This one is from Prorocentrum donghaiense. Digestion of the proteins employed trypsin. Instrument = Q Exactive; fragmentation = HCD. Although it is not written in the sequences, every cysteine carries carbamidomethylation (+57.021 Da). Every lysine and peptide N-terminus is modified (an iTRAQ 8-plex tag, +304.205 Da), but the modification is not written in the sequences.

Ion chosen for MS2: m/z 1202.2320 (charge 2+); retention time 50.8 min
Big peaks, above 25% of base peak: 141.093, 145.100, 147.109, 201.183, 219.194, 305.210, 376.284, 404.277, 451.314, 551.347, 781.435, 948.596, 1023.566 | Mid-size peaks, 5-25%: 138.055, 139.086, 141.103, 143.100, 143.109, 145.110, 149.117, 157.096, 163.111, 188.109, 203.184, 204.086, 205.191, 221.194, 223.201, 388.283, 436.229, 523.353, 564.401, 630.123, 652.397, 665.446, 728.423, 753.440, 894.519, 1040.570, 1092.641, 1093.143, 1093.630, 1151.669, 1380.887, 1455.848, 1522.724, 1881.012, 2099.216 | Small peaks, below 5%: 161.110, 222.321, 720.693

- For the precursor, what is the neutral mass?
  2402.449 Da. Working: subtract the proton mass 1.00728 from the m/z, then multiply by 2.

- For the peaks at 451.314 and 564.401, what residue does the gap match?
  Difference 113.087, in line with leucine or isoleucine (L/I) (residue mass 113.084).

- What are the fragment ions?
  y1 = 451.314 | y2 = 564.401 | y3 = 665.446 | y6 = 948.596 | y7 = 1380.887 | b1 = 404.277 | b2 = 551.347 | b3 = 652.397 | b4 = 781.435 | b5 = 894.519 | b6 = 1023.566 | b7 = 1455.848 | b7^2+ = 728.423 | a1 = 376.284 | a2 = 523.353 | a4 = 753.440 | cleaved tag = 305.210

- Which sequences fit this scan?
  VFTELEKPSVTIK [confident, 99%]

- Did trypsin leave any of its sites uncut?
  None.

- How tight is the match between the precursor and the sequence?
  Expected m/z 1202.2349; deviation -2.4 ppm.

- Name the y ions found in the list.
  y1, y2, y3, y6 and y7.

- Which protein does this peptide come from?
  DNA/RNA-binding protein Alba-like domain-containing protein (PCOR1329_LOCUS14942, A0ABN9QU43, Prorocentrum cordatum), residues 39 to 51.